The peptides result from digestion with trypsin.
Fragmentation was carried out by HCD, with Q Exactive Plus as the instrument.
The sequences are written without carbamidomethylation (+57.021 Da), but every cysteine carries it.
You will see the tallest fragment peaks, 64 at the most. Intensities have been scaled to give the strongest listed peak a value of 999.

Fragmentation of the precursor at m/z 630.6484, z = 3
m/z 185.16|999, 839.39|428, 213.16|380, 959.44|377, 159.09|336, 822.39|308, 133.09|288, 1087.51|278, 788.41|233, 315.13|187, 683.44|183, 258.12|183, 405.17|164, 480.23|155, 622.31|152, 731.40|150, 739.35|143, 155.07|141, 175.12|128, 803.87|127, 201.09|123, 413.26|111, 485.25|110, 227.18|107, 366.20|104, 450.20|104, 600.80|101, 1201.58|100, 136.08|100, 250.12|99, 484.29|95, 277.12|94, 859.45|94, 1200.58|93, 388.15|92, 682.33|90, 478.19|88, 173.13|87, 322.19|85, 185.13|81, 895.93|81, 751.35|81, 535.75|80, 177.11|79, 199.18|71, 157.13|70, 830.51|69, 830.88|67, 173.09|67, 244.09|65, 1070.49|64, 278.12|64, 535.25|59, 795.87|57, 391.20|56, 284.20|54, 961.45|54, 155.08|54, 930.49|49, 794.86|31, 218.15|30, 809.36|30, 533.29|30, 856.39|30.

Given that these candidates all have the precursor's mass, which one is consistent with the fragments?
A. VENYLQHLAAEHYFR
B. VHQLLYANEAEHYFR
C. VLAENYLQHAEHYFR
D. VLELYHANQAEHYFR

C
Count the b and y ions that match: 7 for A, 7 for B, 18 for C and 9 for D.

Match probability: 0.99
Assigned peaks: 136.08 [imm(Y)], 157.13 [internal LA-CO], 173.09 [internal AE-CO], 175.12 [y1], 185.13 [internal LA], 185.16 [a2], 201.09 [internal AE], 213.16 [b2], 244.09 [internal EN], 250.12 [internal NY-CO], 278.12 [internal NY], 284.20 [b3], 315.13 [internal AEN], 322.19 [y2], 391.20 [internal NYL], 478.19 [internal AENY], 480.23 [y7^2], 485.25 [y3], 535.25 [y8-H2O^2], 535.75 [y8-NH3^2], 600.80 [y9^2], 622.31 [y4], 682.33 [y10^2], 739.35 [y11^2], 751.35 [y5], 794.86 [y12-H2O^2], 803.87 [y12^2], 822.39 [y6], 830.88 [y13-NH3^2], 839.39 [y13^2], 895.93 [y14^2], 959.44 [y7], 1070.49 [y8-NH3], 1087.51 [y8], 1200.58 [y9], 1201.58 [y9 13C]
Further peaks fit a co-eluting peptide: KQLLTVFEAAGPTSEVAK/3 at m/z 630.35, with 218.15 [y2], 533.29 [y5], 683.44 [b6], 731.40 [y7], 788.41 [y8], 830.51 [b7], 859.45 [y9], 930.49 [y10]